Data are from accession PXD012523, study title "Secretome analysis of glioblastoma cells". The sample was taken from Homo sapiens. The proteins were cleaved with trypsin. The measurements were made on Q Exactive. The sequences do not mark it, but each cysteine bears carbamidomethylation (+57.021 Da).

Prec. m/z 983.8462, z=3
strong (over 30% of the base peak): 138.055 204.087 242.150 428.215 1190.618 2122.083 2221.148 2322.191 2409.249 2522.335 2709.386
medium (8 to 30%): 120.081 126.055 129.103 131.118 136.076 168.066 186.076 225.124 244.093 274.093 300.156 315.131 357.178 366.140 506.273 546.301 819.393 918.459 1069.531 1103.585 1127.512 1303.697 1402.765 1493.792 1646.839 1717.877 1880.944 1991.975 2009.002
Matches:
#1 IQDALSTVLQYAEDVLSGKVSADNTVGR [99%]
Modified residues: none; Mass error: +2.6 ppm; Share of listed intensity explained: 69%; Bond coverage: 18 of 27; Protein's organism: Homo sapiens; Stretches of unproven order: I1-Q2, E13-D14, G18-K19, S21-D23, N24-R28
Ion assignments: {"y23": 2409.249, "y20": 2122.083, "y22": 2322.191, "b2": 242.150, "y12": 1190.618, "y24": 2522.335, "y21": 2221.148, "b4": 428.215, "y17": 1717.877, "b3": 357.178, "y18": 1880.944, "b12": 1303.697, "y8": 819.393, "b2-NH3": 225.124, "y19": 2009.002, "y5": 546.301, "y11": 1103.585, "y9": 918.459, "imm(Y)": 136.076, "y19-NH3": 1991.975, "internal QD": 244.093, "internal QDA": 315.131, "y14": 1402.765, "internal DAL": 300.156, "b15": 1646.839}